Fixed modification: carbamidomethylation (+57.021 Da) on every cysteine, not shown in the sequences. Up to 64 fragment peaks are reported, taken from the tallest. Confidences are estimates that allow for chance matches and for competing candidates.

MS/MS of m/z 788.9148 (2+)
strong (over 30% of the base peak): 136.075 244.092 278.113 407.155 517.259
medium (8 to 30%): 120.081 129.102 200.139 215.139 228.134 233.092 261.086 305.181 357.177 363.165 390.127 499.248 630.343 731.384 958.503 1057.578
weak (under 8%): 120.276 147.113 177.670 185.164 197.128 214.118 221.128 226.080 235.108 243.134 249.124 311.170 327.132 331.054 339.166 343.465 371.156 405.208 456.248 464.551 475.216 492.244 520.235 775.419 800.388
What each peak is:
mz,ion
129.102,y1-H2O
136.075,Imm-Y
147.113,y1
197.128,internal-LT-H2O
200.139,internal-NL-CO
214.118,internal-VN
215.139,internal-LT
226.080,internal-NE-H2O
228.134,internal-NL
243.134,internal-EI
244.092,internal-NE
261.086,b2-NH3
278.113,b2
305.181,y3
339.166,internal-NEI-H2O
357.177,internal-NEI
371.156,internal-PDGT
390.127,b3-NH3
407.155,b3
492.244,a4
499.248,y5-H2O
517.259,y5
520.235,b4
630.343,y6
731.384,y7
958.503,y9
1057.578,y10
Call: YNEIVNLTLPDGTK
Confidence: 99%
Molecular formula: C70H113N17O24
Explained intensity: 85%
Cleavages seen: 9 of 13
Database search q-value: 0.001
From protein: Vacuolar proton pump subunit B (DASC09_032800, A0AAV5QN39)
Stretches of unproven order: Y1-N2, N6-L7, P10-D11, G12-T13

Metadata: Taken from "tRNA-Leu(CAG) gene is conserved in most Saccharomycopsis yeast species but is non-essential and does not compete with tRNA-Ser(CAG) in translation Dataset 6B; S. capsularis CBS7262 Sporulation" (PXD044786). The specimen is from Saccharomycopsis capsularis. Peptides were generated by digestion with trypsin. Measurements were performed with Q Exactive as the instrument. Processing: isotope clusters collapsed and converted to charge 1; other peaks left as measured.